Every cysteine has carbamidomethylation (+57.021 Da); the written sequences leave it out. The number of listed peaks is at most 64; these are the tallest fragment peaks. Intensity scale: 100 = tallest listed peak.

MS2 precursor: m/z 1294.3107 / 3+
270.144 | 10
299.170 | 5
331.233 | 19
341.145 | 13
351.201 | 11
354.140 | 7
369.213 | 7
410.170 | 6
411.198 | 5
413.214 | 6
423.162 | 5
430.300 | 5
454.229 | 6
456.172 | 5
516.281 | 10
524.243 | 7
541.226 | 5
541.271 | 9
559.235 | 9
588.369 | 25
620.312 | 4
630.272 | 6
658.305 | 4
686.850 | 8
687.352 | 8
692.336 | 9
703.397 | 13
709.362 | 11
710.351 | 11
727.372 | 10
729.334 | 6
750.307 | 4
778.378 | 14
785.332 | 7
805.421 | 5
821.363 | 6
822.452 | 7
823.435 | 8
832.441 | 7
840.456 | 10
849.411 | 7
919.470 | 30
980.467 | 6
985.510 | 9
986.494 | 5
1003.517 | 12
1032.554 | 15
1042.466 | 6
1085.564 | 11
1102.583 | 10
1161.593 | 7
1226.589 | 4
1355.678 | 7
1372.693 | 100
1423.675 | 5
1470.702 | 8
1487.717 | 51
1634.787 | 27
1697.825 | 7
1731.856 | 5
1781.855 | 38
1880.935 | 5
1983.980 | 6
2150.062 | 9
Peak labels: y13 = 1372.693, y14 = 1487.717, y16 = 1781.855, y9 = 919.470, y15 = 1634.787, y6 = 588.369, y3 = 331.233, y10 = 1032.554, y7 = 703.397, int. PNE = 341.145, b9 = 1003.517, b7-H2O = 709.362, b7-NH3 = 710.351, b10-NH3 = 1085.564, b8 = 840.456, int. PAT = 270.144, b10 = 1102.583, b7 = 727.372, int. PATVF = 516.281, y20 = 2150.062, b5 = 541.271, b9-H2O = 985.510, y13(2+)+i = 687.352, y13(2+) = 686.850, b8-NH3 = 823.435, y14-NH3 = 1470.702, int. PATV = 369.213, y8 = 832.441, y11 = 1161.593, y13-NH3 = 1355.678, b5-NH3 = 524.243, b8-H2O = 822.452, int. FFD = 410.170, int. PNEL = 454.229, b4 = 413.214, y4 = 430.300, b9-NH3 = 986.494, b3 = 299.170, y17 = 1880.935, b16 = 1731.856, int. DPNE = 456.172
Call: GLQNQSVLYVQDSLDAPATVFFDPNELSEDGTVALK
Est. probability: 99%
Runners-up: -
Modifications: none; Theoretical neutral mass: 3879.9054 Da; Error: +1.2 ppm; Cleavages seen: 21 of 35; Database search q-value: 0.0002; Protein match: Prolyl endopeptidase (LOC115579481, A0A671VTG7); Location: 143-178; Order taken from the database: G1-Q3, S6-V7, Q11-A16, P17-T19, P24-N25, G31-T32, A34-K36

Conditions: Material from Sparus aurata was analysed. Skin mucus diluted, solubilised with DTT/EDTA buffer, cleaned up with a 2D clean-up kit, SP3 preparation, trypsin/LysC digestion; nanoLC C18 (50 cm) on Q Exactive, positive DDA top-10 HCD. Recorded for this sample: material: skin mucus; treatment: hypoxia. Proteins were proteolysed with trypsin. Instrument of acquisition: Q Exactive.